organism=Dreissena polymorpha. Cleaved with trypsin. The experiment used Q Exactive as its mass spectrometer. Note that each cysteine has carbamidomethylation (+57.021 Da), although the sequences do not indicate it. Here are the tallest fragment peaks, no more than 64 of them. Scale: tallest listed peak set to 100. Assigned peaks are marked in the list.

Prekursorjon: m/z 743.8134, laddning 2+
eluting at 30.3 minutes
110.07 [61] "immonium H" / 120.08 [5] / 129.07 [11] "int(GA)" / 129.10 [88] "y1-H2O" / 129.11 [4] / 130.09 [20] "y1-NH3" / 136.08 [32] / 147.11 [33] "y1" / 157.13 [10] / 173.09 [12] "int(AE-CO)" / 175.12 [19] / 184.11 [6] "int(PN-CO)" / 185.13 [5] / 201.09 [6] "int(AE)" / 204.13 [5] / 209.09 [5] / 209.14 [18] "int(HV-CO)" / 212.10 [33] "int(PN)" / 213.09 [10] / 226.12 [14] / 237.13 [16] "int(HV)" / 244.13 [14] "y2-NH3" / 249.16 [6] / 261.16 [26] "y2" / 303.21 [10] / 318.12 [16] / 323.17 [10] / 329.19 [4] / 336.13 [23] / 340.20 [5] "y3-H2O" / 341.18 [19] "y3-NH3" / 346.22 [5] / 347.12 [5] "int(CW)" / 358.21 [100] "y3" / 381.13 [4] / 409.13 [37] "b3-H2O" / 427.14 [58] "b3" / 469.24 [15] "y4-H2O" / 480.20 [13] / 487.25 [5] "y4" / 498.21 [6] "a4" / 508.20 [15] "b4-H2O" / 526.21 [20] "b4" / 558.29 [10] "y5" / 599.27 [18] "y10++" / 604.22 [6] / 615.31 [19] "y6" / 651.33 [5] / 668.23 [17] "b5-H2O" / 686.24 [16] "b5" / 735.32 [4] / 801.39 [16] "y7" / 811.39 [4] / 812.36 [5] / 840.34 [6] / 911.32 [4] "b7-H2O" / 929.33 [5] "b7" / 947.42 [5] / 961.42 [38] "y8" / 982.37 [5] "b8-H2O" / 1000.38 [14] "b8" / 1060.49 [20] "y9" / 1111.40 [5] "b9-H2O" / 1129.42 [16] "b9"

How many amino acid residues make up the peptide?
It contains 12 residues.

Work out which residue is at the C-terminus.
Lysine, K.

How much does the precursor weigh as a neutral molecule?
1485.612 Da, i.e. (m/z − 1.00728) × 2.

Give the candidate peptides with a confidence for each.
ECHVCWGAEPNK (confidence 0.99)

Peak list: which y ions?
y1, y2, y3, y4, y5, y6, y7, y8, y9 and y10.